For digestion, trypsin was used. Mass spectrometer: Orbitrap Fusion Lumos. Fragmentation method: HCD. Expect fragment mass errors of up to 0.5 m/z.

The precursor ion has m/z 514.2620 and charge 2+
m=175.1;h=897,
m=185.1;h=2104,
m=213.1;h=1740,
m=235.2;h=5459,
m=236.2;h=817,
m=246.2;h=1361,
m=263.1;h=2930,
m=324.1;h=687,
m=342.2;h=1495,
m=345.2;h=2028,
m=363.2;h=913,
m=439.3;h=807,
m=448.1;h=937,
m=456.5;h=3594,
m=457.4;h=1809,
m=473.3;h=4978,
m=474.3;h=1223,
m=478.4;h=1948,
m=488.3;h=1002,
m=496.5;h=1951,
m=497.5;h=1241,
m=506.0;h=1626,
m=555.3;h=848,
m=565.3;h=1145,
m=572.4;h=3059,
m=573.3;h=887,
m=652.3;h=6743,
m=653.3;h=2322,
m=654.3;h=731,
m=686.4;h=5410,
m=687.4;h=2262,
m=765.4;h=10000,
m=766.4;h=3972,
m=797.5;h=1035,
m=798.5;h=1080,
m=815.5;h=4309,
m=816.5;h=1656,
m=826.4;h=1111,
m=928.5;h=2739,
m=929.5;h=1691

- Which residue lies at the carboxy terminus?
  Arginine (R)

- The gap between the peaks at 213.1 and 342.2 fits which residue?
  Peak-to-peak difference 129.1; matches glutamate (E), residue mass 129.0.

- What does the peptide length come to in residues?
  9 amino acid residues.

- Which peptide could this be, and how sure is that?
  DPENVQVAR
Conf.: 99%

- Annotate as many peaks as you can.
  765.4 -> b7-NH3; 686.4 -> y6; 473.3 -> y4; 815.5 -> y7; 766.4 -> b7-NH3 iso1; 572.4 -> y5; 687.4 -> y6 iso1; 185.1 -> a2; 345.2 -> y3; 213.1 -> b2; 816.5 -> y7 iso1; 342.2 -> b3; 246.2 -> y2; 474.3 -> y4 iso1; 798.5 -> y7-NH3; 797.5 -> y7-H2O; 175.1 -> y1; 573.3 -> y5 iso1; 555.3 -> b5; 439.3 -> b4-NH3; 324.1 -> b3-H2O

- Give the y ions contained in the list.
  y1, y2, y3, y4, y5, y6 and y7.

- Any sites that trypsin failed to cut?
  It has none.

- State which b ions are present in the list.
  b2, b3 and b5.